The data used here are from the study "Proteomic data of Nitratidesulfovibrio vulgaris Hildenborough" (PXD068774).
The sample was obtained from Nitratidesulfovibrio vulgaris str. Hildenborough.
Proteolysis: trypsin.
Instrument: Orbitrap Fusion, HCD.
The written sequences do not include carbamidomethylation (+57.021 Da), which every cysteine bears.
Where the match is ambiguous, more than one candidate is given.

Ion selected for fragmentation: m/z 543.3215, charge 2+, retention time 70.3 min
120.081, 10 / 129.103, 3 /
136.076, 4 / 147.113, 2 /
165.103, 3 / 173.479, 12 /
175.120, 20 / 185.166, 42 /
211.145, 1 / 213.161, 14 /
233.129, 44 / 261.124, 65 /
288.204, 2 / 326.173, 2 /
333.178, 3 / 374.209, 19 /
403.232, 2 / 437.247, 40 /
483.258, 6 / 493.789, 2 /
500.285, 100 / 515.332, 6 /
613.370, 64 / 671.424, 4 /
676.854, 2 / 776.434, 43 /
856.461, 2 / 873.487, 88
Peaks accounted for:
| m/z | ion |
|---|---|
| 500.285 | y4 |
| 873.487 | y7 |
| 261.124 | internal PY |
| 613.370 | y5 |
| 233.129 | internal PY-CO |
| 776.434 | y6 |
| 185.166 | a2 |
| 437.247 | y7²⁺ |
| 175.120 | y1 |
| 374.209 | internal LPY |
| 213.161 | b2 |
| 483.258 | y4-NH3 |
| 136.076 | Y immonium |
| 403.232 | y3 |
| 326.173 | internal PLD |
| 856.461 | y7-NH3 |
| 493.789 | y8²⁺ |
| 211.145 | internal LP |
Call: VLPYLPLDR (99%)
PTMs: none
Monoisotopic mass: 1084.6281 Da
Matched intensity: 92%
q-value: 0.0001
Species: Nitratidesulfovibrio vulgaris
Order not fixed by the main ion series: L7-D8